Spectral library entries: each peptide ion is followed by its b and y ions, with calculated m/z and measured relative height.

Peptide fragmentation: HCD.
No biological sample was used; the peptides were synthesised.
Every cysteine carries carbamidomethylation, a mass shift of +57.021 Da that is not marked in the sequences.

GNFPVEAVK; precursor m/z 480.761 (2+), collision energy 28
(147.113,70) y1
(172.072,430) b2
(246.181,20) y2
(317.218,50) y3
(319.140,100) b3
(321.695,200) y6 2+
(395.229,250) y7 2+
(446.261,60) y4
(545.329,190) y5
(642.382,999) y6
(789.451,200) y7

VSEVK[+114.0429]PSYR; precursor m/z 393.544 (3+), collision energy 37
(175.119,180) y1
(187.108,60) b2
(261.637,30) y4 2+
(316.150,60) b3
(338.182,70) y2
(382.706,20) y5 2+
(425.214,120) y3
(522.267,999) y4
(764.405,90) y5
(863.473,60) y6

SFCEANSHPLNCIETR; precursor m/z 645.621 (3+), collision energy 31
(175.119,40) y1
(235.108,160) b2
(276.167,150) y2
(395.138,60) b3
(405.209,50) y3
(501.755,130) y8 2+
(518.293,30) y4
(570.285,70) y9 2+
(613.801,60) y10 2+
(670.822,90) y11 2+
(678.324,60) y5
(706.341,310) y12 2+
(770.862,310) y13 2+
(792.367,130) y6
(850.878,719) y14 2+
(905.451,70) y7
(1002.504,999) y8
(1139.563,80) y9
(1226.595,40) y10
(1340.638,20) y11

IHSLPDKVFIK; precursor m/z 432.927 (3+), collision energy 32
(147.113,939) y1
(204.136,30) y3 2+
(251.150,999) b2
(253.670,40) y4 2+
(260.197,350) y2
(317.718,110) y5 2+
(338.182,599) b3
(407.265,539) y3
(423.758,709) y7 2+
(445.758,60) b8 2+
(451.266,200) b4
(480.300,40) y8 2+
(506.334,440) y4
(519.293,100) b9 2+
(523.816,80) y9 2+
(592.345,260) y10 2+
(634.429,210) y5
(663.346,80) b6
(749.456,170) y6
(846.508,509) y7
(890.509,40) b8
(959.592,70) y8
(1037.578,40) b9
(1046.625,60) y9

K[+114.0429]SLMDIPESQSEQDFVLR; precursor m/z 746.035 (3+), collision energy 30
(175.119,180) y1
(288.203,160) y2
(330.177,50) b2
(387.271,120) y3
(443.261,80) b3
(450.236,30) b7 2+
(534.340,240) y4
(574.302,90) b4
(649.367,260) y5
(689.329,280) b5
(717.847,509) y12 2+
(777.425,410) y6
(802.413,999) b6
(906.468,290) y7
(993.500,739) y8
(1028.508,130) b8
(1115.540,40) b9
(1121.559,140) y9
(1208.591,250) y10
(1337.633,80) y11
(1434.686,50) y12

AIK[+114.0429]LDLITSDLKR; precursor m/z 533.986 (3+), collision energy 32
(175.119,130) y1
(185.128,60) b2
(208.653,30) y3 2+
(266.166,10) y4 2+
(303.214,40) y2
(309.682,60) y5 2+
(328.192,10) b5 2+
(360.206,150) y6 2+
(416.298,140) y3
(416.748,70) y7 2+
(427.266,110) b3
(473.290,30) y8 2+
(530.803,70) y9 2+
(531.325,130) y4
(540.350,30) b4
(587.346,120) y10 2+
(618.357,400) y5
(655.377,130) b5
(708.414,280) y11 2+
(719.405,999) y6
(768.461,240) b6
(832.489,170) y7
(881.545,30) b7
(945.573,60) y8
(1060.600,110) y9
(1173.684,30) y10

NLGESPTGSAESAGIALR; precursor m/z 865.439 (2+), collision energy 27
(175.119,130) y1
(228.134,420) b2
(285.156,80) b3
(359.240,150) y3
(414.198,170) b4
(501.230,220) b5
(529.346,70) y5
(600.383,70) y6
(615.328,350) y13 2+
(658.844,290) y14 2+
(687.415,170) y7
(751.876,110) y16 2+
(808.418,130) y17 2+
(816.457,100) y8
(887.495,120) y9
(974.527,140) y10
(1031.548,270) y11
(1132.596,80) y12
(1229.648,999) y13
(1316.680,430) y14
(1445.723,60) y15
(1502.745,200) y16

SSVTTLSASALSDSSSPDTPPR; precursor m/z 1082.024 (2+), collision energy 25
(175.119,50) y1
(272.172,70) y2
(369.224,989) y3
(375.187,90) b4
(470.272,350) y4
(589.319,170) b6
(676.351,110) b7
(682.352,719) y6
(747.388,130) b8
(769.384,280) y7
(834.420,70) b9
(856.416,180) y8
(905.457,90) b10
(943.448,310) y9
(1018.542,170) b11
(1058.475,380) y10
(1105.573,70) b12
(1145.507,999) y11
(1220.600,60) b13
(1258.591,769) y12
(1329.628,470) y13
(1416.660,769) y14
(1481.697,80) b16
(1487.697,410) y15
(1574.729,729) y16
(1687.813,180) y17
(1794.824,110) b19

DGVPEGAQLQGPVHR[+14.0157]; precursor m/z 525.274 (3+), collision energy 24
(173.056,20) b2
(272.124,80) b3
(522.315,10) y4
(538.802,40) y10 2+
(579.336,40) y5
(603.323,20) y11 2+
(651.849,999) y12 2+
(707.395,20) y6
(820.479,10) y7

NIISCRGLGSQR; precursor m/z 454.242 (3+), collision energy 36
(175.119,290) y1
(228.134,100) b2
(303.178,20) y2
(341.218,30) b3
(390.210,20) y3
(447.231,130) y4
(467.238,90) y8 2+
(510.754,629) y9 2+
(560.315,20) y5
(567.296,999) y10 2+
(617.337,200) y6
(623.838,50) y11 2+
(744.382,20) b6

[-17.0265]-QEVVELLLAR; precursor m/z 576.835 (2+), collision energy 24
(175.119,80) y1
(241.082,20) b2
(246.156,330) y2
(340.150,390) b3
(359.240,579) y3
(407.263,180) y7 2+
(439.219,500) b4
(456.797,70) y8 2+
(472.324,629) y4
(568.261,519) b5
(585.408,639) y5
(681.345,370) b6
(714.451,999) y6
(794.429,190) b7
(813.519,260) y7
(907.513,40) b8
(912.588,10) y8

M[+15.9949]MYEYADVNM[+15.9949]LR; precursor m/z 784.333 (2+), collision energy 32
(175.119,230) y1
(279.083,969) b2
(288.203,100) y2
(435.238,30) y3
(442.146,999) b3
(499.242,30) y8 2+
(549.281,200) y4
(571.189,220) b4
(648.350,420) y5
(763.377,460) y6
(834.414,689) y7
(997.477,739) y8
(1126.520,569) y9
(1289.583,529) y10
(1420.624,40) y11

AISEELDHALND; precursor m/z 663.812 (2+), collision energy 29
(185.128,539) b2
(248.088,270) y2
(272.160,100) b3
(684.295,120) y6
(797.379,150) y7
(895.416,320) b8
(926.421,270) y8
(966.453,220) b9
(1055.464,130) y9
(1079.537,380) b10
(1142.496,999) y10

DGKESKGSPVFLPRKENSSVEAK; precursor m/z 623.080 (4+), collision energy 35
(147.113,400) y1
(173.056,30) b2
(218.150,589) y2
(301.151,70) b3
(347.193,110) y3
(395.190,70) b8 2+
(430.193,140) b4
(443.717,100) b9 2+
(446.261,50) y4
(493.251,60) b10 2+
(502.275,40) y13 3+
(517.225,80) b5
(533.293,20) y5
(535.298,30) y14 3+
(566.785,30) b11 2+
(567.649,140) y15 3+
(620.325,20) y6
(622.833,649) y11 2+
(623.327,729) b12 2+
(645.320,70) b6
(658.365,30) y18 3+
(679.375,280) y12 2+
(682.020,30) b19 3+
(687.376,30) y19 3+
(702.342,50) b7
(730.390,30) y20 3+
(734.368,30) y7
(752.910,999) y13 2+
(789.374,140) b8
(802.444,290) y14 2+
(850.970,320) y15 2+
(863.411,40) y8
(894.486,50) y16 2+
(922.997,90) y17 2+
(985.495,40) b10
(1132.563,30) b11
(1244.659,40) y11
(1245.647,30) b12